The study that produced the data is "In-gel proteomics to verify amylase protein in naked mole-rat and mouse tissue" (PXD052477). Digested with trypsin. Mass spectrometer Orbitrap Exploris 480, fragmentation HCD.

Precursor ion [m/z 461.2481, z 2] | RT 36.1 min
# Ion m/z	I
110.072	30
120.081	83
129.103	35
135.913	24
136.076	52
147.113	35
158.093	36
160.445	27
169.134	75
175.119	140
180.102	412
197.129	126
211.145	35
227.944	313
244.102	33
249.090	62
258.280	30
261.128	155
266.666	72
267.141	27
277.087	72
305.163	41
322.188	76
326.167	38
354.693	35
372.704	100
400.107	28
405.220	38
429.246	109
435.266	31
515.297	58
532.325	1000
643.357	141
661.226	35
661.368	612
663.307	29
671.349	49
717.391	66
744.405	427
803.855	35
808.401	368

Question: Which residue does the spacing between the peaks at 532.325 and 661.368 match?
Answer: Subtraction gives 129.043, which matches the residue mass of glutamate (E) (129.043).

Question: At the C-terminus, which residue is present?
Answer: Arginine, i.e. R.

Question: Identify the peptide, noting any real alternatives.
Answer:
* IM(+15.99)EPLFR (confidence 99%)

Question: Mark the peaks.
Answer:
- 532.325: y4+
- 661.368: y5+
- 744.405: y6-CH4SO+
- 808.401: y6+
- 261.128: b2+
- 643.357: y5-H2O+
- 175.119: y1+
- 197.129: b2-CH4SO+
- 429.246: prec-CH4SO++
- 120.081: imm F
- 322.188: y2+
- 277.087: M(+15.99)E internal
- 266.666: y4++
- 249.090: M(+15.99)E-CO internal
- 515.297: y4-NH3+
- 305.163: y2-NH3+
- 158.093: y1-NH3+
- 211.145: PL internal

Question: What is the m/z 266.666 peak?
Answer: The ion y4++ gives the peak at m/z 266.666; it corresponds to the last 4 residues (PLFR), charge 2+.

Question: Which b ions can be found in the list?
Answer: b2.

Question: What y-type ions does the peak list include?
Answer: y1, y2, y4, y5 and y6.

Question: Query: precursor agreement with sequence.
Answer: +2.9 ppm, based on a calculated m/z of 461.2468.